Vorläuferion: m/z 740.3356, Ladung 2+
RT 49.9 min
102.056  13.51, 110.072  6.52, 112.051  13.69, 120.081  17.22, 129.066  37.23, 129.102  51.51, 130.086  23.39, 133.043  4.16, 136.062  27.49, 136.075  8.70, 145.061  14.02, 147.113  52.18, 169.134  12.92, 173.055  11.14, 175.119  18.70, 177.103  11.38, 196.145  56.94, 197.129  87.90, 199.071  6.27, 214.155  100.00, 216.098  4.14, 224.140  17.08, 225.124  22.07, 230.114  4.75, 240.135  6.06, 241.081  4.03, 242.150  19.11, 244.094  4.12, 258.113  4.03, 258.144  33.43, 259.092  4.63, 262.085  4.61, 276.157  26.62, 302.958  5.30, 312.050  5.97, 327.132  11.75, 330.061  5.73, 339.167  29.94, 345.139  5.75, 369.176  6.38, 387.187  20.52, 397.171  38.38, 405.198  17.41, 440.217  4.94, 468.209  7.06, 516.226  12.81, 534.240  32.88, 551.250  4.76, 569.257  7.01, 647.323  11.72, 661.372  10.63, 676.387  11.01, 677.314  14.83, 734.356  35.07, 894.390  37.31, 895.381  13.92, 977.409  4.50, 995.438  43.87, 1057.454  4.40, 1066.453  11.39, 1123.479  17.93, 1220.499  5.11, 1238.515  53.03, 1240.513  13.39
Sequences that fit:
#1 QIN[Deamidated]GATC[Carbamidomethyl]SIEEEK	very strong
PTMs: deamidation on N3 and carbamidomethylation on C7
Molecular formula: C59H98N16O26S
Theoretical neutral mass: 1478.6559 Da
Precursor mass error: +0.5 ppm
Protein match: FERM domain-containing protein 5 (FRMD5, Q7Z6J6)
Protein positions: 448-460
Protein's organism: Homo sapiens
Measured neutral mass: 1478.657 Da
Ions assigned:
102.056  13.51 imm E, 110.072  6.52 ?, 112.051  13.69 ?, 120.081  17.22 ?, 129.066  37.23 int. GA, 129.102  51.51 y(1)-H2O, 130.086  23.39 y(1)-NH3, 133.043  4.16 imm C(cam), 136.062  27.49 ?, 136.075  8.70 ?, 145.061  14.02 int. N[Deamidated]G-CO, 147.113  52.18 y(1), 169.134  12.92 ?, 173.055  11.14 int. N[Deamidated]G, 175.119  18.70 ?, 177.103  11.38 ?, 196.145  56.94 ?, 197.129  87.90 ?, 199.071  6.27 ?, 214.155  100.00 a(2), 216.098  4.14 ?, 224.140  17.08 b(2)-H2O, 225.124  22.07 b(2)-NH3, 230.114  4.75 int. GAT, 240.135  6.06 ?, 241.081  4.03 int. EE-H2O, 242.150  19.11 b(2), 244.094  4.12 int. N[Deamidated]GA, 258.113  4.03 ?, 258.144  33.43 y(2)-H2O, 259.092  4.63 int. EE, 262.085  4.61 int. TC[Carbamidomethyl], 276.157  26.62 y(2), 302.958  5.30 ?, 312.050  5.97 ?, 327.132  11.75 ?, 330.061  5.73 ?, 339.167  29.94 b(3)-H2O, 345.139  5.75 int. N[Deamidated]GAT, 369.176  6.38 ?, 387.187  20.52 y(3)-H2O, 397.171  38.38 b(4)-NH3, 405.198  17.41 y(3), 440.217  4.94 ?, 468.209  7.06 b(5)-NH3, 516.226  12.81 y(4)-H2O, 534.240  32.88 y(4), 551.250  4.76 ?, 569.257  7.01 b(6)-NH3, 647.323  11.72 y(5), 661.372  10.63 ?, 676.387  11.01 ?, 677.314  14.83 ?, 734.356  35.07 y(6), 894.390  37.31 y(7), 895.381  13.92 ?, 977.409  4.50 y(8)-H2O, 995.438  43.87 y(8), 1057.454  4.40 b(10)-H2O, 1066.453  11.39 y(9), 1123.479  17.93 y(10), 1220.499  5.11 y(11)-H2O, 1238.515  53.03 y(11), 1240.513  13.39 ?

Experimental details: The sample under study is from Homo sapiens. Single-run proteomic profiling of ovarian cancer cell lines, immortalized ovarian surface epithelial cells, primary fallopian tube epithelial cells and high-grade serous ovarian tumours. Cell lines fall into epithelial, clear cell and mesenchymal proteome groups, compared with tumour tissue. The sample: material: cell line; strain: OVCAR3. Proteins were subjected to digestion with trypsin. Fragmentation | HCD.